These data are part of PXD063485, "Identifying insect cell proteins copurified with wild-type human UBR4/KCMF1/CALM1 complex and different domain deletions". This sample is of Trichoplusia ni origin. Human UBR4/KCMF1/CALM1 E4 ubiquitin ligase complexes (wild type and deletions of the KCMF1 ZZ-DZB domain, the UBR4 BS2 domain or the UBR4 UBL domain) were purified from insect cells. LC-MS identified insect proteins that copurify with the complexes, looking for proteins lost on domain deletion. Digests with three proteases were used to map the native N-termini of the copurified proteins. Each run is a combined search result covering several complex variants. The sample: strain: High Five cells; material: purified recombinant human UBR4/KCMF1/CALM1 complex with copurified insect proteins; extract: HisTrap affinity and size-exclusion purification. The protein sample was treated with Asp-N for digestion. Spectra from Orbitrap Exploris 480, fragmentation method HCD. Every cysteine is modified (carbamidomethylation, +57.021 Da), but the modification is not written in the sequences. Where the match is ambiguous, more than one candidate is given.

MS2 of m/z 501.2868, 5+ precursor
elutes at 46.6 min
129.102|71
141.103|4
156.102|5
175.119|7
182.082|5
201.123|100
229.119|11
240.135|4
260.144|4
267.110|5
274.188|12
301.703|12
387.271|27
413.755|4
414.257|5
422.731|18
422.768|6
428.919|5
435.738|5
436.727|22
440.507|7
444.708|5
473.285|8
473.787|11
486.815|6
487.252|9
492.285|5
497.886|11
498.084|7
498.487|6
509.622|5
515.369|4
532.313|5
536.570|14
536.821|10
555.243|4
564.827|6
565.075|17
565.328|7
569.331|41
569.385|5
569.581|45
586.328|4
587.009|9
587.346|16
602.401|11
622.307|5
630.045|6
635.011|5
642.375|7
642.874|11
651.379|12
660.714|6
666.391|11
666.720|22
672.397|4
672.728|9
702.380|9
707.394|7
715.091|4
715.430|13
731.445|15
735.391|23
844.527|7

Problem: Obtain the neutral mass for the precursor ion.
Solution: 2501.398 Da. Working: subtract the proton mass 1.00728 from the m/z, then multiply by 5.

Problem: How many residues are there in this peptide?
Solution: 21 residues.

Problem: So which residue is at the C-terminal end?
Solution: R = arginine.

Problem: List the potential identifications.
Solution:
1. DIMKQKSELKQSNKLESKLVR | 0.99

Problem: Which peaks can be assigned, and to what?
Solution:
* 175.119 = y1
* 201.123 = a2
* 229.119 = b2
* 260.144 = int MK
* 274.188 = y2
* 301.703 = y5++
* 387.271 = y3
* 414.257 = y7-NH3++
* 422.768 = y7++
* 486.815 = y8++
* 497.886 = prec-NH3^5
* 498.084 = prec-NH3^5 iso1
* 515.369 = y4
* 587.009 = y15+++
* 587.346 = y10++
* 602.401 = y5
* 642.375 = y11-H2O++
* 642.874 = y11-NH3++
* 651.379 = y11++
* 672.397 = y17+++
* 672.728 = y17+++ iso1
* 715.091 = y18+++
* 715.430 = y12++
* 731.445 = y6
* 844.527 = y7

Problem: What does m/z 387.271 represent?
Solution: The ion y3 accounts for m/z 387.271: the last 3 residues (LVR), charge 1+.